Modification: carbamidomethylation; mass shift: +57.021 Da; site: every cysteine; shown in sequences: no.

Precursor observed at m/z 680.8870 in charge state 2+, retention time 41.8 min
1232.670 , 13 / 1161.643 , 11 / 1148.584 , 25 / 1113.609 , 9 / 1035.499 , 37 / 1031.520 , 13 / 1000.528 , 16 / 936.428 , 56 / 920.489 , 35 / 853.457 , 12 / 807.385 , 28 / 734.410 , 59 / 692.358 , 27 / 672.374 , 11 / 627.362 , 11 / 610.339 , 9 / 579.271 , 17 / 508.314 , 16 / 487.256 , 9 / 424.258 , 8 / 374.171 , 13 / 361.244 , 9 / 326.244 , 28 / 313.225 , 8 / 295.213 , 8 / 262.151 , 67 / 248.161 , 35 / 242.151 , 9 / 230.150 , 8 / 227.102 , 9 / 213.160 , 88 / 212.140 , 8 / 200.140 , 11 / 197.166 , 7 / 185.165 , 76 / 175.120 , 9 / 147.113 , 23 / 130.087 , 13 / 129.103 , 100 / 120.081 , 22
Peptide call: KALQWPEFLTK
Match confidence: 0.99
Theoretical neutral mass: 1359.7551 Da
Matched intensity: 49%
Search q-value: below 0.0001
Observed mass: 1359.759 Da
Labelled peaks: Imm-F 120.081, y1-H2O 129.103, y1-NH3 130.087, y1 147.113, b2 200.140, y2-H2O 230.150, y2 248.161, b3-H2O 295.213, b3 313.225, y3 361.244, int. PEF 374.171, b4-NH3 424.258, int. PEFL 487.256, y4 508.314, b5-NH3 610.339, b5 627.362, parent-NH3^2 672.374, y6 734.410, b7 853.457, y7 920.489, b8 1000.528, y8-NH3 1031.520, b9 1113.609, y9 1161.643, y10 1232.670
Another precursor seems to contribute: VLLVEDLTTDSR/2 at m/z 680.87, with y1 175.120, b2 213.160, y2 262.151, b3 326.244, y5 579.271, y6 692.358, y7 807.385, y8 936.428, y9 1035.499, y10 1148.584

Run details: The sample under study is from Burkholderia sp. H5.7(2011). Experimental condition: strain: SRS-46; genome: SAMN08567954; material: cells; treatment: untreated (no uranium); dose: 0 µM uranium; time: 1 day; medium: 4 M medium with 0.04% yeast extract. Proteolysis was carried out with trypsin. Instrument of acquisition: Q Exactive.